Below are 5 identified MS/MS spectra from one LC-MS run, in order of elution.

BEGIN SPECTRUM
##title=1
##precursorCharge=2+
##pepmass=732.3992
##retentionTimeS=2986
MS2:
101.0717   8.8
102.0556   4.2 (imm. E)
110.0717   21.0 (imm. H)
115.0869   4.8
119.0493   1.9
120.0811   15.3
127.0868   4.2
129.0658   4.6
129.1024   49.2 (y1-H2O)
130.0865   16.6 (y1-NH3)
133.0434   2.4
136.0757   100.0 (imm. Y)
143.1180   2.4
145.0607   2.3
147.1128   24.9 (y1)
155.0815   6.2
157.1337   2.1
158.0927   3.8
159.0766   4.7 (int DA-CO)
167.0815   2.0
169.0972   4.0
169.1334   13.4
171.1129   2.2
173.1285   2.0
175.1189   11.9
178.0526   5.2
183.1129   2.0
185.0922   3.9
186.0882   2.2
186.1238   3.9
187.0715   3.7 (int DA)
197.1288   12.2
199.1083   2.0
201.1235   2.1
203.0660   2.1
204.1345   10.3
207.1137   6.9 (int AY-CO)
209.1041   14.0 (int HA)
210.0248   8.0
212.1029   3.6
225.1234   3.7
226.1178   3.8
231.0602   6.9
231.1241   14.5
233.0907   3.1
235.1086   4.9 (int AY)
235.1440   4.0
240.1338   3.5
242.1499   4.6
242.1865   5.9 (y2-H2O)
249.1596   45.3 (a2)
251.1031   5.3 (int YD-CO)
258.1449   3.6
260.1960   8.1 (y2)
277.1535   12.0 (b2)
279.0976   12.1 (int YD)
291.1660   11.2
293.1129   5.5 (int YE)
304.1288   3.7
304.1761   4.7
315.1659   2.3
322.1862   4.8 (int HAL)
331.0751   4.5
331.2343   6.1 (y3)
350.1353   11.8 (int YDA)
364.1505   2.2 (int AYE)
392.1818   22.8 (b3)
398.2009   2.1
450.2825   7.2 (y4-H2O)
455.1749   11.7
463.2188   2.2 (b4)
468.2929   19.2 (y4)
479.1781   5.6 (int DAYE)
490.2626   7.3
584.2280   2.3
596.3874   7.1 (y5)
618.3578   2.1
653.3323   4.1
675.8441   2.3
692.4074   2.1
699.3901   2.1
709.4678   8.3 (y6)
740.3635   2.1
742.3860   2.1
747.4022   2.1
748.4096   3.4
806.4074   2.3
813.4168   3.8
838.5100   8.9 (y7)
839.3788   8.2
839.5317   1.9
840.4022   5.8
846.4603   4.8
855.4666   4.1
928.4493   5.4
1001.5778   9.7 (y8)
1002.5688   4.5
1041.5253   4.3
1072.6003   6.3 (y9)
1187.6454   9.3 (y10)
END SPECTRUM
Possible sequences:
1. LYDAYELKHALK [99%]
Modifications: none | Molecular formula: C69H106N16O19 | Calculated mass: 1462.7820 Da | Precursor mass error: +1.3 ppm | Precursor neutral mass: 1462.784 Da

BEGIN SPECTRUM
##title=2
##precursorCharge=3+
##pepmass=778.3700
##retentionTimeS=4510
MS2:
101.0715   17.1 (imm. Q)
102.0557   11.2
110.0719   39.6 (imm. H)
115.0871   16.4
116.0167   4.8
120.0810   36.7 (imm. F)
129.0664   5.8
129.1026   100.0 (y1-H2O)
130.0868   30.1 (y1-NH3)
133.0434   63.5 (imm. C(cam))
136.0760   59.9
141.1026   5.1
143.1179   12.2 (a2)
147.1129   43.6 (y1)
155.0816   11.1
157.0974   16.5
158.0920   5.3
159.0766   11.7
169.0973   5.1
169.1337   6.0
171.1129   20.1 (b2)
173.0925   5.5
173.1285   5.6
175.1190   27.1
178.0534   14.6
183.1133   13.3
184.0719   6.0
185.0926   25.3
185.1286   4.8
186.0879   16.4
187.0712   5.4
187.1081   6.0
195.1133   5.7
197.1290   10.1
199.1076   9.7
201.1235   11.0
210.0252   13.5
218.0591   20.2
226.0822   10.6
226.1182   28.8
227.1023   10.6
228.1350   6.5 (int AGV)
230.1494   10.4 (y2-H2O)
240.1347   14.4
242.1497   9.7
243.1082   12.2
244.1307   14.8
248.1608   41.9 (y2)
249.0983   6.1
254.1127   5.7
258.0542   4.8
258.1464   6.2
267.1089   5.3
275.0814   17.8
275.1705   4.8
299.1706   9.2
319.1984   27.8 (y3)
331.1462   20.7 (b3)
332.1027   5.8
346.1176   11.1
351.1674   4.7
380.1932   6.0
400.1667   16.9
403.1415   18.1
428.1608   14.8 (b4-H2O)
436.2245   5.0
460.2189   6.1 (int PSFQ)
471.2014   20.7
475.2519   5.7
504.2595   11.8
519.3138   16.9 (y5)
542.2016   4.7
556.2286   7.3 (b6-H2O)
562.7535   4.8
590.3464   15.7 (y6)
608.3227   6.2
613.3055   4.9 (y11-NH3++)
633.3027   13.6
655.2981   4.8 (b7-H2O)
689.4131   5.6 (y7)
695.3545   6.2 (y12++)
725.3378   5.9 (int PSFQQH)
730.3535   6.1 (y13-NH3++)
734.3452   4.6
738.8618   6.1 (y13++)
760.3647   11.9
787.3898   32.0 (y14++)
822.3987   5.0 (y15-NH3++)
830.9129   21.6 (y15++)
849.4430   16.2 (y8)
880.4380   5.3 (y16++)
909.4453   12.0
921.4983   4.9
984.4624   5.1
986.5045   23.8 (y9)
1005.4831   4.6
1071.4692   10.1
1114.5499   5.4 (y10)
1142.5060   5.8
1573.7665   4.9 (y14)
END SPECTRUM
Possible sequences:
1. LGC[Carbamidomethyl]N[Deamidated]AGVSPSFQQHC[Carbamidomethyl]VASLATK [95%]
Modifications: carbamidomethylation on C3, deamidation on N4 and carbamidomethylation on C15 | Molecular formula: C98H157N29O33S2 | Calculated mass: 2332.0940 Da | Precursor mass error: -2.5 ppm | Precursor neutral mass: 2332.088 Da

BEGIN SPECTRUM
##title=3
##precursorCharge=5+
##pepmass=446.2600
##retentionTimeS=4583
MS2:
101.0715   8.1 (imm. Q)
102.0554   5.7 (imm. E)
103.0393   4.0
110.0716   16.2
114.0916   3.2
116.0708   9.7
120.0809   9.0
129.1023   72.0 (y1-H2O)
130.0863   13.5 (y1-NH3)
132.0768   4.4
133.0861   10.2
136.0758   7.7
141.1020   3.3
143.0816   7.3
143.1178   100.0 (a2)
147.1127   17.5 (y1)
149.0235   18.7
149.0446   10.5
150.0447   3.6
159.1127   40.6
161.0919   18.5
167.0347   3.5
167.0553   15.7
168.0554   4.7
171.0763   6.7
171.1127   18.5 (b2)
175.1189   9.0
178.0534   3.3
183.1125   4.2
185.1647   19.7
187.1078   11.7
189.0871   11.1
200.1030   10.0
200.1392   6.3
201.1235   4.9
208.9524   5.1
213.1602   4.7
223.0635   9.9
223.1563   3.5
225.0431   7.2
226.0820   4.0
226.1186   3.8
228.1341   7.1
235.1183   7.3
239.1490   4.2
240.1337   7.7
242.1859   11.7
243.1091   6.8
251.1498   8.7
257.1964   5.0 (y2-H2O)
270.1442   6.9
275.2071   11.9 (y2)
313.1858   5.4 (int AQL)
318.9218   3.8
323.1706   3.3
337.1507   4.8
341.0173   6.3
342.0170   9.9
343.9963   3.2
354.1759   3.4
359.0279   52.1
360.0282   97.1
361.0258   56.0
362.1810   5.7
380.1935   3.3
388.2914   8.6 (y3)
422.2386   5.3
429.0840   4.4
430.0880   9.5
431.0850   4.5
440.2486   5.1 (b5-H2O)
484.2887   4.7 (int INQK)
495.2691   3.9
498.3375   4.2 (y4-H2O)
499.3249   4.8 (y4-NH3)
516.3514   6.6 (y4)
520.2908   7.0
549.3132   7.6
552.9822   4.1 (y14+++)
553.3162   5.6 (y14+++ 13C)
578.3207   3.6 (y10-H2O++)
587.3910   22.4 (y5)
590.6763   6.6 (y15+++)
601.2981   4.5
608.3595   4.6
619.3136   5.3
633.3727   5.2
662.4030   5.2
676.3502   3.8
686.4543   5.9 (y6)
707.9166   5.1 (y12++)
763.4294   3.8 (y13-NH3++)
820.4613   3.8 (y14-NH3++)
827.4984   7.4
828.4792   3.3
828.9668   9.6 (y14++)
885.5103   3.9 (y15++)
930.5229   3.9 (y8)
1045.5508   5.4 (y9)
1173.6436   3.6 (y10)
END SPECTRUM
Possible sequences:
1. GLTSVINQKLKDDEVAQLKK [99%]
Modifications: none | Molecular formula: C97H171N27O32 | Calculated mass: 2226.2583 Da | Precursor mass error: +2.4 ppm | Precursor neutral mass: 2226.264 Da

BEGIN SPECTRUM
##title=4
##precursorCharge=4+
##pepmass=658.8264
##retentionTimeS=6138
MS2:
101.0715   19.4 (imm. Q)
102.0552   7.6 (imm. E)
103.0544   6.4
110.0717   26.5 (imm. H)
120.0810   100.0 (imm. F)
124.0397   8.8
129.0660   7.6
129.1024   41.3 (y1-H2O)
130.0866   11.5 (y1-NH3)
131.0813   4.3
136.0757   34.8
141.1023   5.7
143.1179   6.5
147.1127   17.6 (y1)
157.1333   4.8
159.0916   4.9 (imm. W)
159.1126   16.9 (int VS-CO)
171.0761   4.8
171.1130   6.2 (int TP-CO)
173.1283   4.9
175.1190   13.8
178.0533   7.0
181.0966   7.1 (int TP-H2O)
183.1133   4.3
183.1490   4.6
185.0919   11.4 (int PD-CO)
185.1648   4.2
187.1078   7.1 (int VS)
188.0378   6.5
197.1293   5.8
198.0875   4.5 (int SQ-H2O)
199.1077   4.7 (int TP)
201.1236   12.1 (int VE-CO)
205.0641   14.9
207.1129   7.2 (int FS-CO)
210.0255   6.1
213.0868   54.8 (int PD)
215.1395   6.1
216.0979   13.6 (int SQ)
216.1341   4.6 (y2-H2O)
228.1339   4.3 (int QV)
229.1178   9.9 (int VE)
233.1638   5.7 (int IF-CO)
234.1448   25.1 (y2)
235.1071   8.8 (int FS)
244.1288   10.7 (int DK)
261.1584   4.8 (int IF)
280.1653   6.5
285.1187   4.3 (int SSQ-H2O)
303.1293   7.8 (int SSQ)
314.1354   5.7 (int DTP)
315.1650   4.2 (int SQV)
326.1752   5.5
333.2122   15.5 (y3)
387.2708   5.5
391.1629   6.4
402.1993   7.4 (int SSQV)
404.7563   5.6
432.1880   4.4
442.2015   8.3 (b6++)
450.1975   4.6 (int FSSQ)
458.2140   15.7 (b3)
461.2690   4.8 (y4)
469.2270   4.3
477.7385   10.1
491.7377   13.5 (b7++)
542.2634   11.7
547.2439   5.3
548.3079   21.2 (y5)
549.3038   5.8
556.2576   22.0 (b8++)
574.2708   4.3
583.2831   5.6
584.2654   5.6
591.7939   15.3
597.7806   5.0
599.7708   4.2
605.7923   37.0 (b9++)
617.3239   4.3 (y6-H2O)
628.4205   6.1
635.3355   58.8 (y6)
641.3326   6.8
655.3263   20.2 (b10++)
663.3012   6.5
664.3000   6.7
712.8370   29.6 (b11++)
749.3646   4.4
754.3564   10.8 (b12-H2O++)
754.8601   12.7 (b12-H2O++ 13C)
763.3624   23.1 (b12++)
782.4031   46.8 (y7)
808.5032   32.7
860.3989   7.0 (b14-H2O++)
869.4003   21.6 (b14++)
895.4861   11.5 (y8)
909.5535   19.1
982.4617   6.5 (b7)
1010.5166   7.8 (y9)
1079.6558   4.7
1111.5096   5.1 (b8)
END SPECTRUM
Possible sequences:
1. RWDKC[Carbamidomethyl]HVEVVDTPDIFSSQVSK [99%]
Modifications: carbamidomethylation on C5 | Molecular formula: C115H178N32O37S | Calculated mass: 2631.2751 Da | Precursor mass error: +0.5 ppm | Precursor neutral mass: 2631.276 Da

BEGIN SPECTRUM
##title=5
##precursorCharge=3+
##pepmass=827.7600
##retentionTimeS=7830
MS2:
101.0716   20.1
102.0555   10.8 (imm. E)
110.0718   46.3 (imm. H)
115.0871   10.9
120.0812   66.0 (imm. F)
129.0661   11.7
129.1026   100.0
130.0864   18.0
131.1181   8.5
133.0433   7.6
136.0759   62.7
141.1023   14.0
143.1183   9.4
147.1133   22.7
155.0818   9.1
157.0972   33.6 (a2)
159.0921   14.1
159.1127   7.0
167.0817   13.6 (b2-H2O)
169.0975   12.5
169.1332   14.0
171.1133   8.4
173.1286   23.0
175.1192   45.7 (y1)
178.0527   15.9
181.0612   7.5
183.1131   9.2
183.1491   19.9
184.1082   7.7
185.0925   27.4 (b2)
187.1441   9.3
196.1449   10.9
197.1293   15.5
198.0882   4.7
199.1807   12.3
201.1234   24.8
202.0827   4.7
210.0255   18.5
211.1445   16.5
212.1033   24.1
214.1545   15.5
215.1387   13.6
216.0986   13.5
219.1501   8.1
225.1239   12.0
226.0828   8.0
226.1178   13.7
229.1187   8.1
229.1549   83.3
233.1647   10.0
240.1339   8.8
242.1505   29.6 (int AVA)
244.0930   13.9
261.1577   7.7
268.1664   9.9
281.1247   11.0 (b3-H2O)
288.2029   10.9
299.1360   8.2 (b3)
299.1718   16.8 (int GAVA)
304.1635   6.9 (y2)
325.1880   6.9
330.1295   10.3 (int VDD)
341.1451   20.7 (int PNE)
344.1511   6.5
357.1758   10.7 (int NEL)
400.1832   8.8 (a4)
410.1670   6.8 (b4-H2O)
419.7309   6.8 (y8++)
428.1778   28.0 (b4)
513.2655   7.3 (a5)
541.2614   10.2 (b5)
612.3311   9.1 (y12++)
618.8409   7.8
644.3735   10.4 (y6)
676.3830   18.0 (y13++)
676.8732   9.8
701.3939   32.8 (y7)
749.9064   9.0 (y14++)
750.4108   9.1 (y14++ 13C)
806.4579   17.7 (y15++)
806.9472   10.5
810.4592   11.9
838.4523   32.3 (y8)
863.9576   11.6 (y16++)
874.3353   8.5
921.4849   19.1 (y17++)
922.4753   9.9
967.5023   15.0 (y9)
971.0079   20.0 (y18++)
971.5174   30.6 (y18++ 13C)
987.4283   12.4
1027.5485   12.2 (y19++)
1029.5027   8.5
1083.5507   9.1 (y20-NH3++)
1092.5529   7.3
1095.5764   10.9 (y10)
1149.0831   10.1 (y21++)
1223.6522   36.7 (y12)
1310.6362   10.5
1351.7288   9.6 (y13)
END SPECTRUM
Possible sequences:
1. SPNELVDDLFKGAKEHGAVAVER [99%]
Modifications: none | Molecular formula: C108H173N31O36 | Calculated mass: 2480.2660 Da | Precursor mass error: -3.1 ppm | Precursor neutral mass: 2480.258 Da

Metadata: Source organism: Homo sapiens. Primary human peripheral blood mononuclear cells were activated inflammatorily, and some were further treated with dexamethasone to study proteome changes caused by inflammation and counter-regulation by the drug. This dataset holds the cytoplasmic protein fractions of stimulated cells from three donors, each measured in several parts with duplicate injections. Recorded for this sample: material: peripheral blood mononuclear cells; treatment: inflammatory stimulation; extract: cytoplasmic protein fraction; method: Q Exactive, shotgun LC-MS/MS. The proteins underwent trypsin digestion. The technique used to fragment the peptides was HCD.